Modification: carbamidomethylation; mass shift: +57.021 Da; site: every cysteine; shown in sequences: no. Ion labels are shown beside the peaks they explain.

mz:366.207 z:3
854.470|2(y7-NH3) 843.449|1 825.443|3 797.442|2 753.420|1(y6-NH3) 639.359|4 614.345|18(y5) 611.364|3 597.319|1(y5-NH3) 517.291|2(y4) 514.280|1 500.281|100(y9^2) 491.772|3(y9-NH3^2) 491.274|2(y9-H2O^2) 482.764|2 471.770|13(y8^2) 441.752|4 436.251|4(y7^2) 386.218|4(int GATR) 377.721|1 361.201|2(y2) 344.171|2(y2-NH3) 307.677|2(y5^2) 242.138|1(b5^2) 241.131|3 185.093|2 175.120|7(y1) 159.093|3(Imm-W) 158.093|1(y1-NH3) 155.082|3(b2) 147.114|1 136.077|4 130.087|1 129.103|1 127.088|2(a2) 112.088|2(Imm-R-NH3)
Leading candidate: PGATRPGVWR - 99%
Calculated monoisotopic mass: 1095.5938 Da
Source protein: Protein KRBA1 (KRBA1, A5PL33)
Measured neutral mass: 1095.599 Da
Stretches of unproven order: T4-R5, G7-V8

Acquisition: The sample is from Homo sapiens. MS2 fragmentation method: HCD.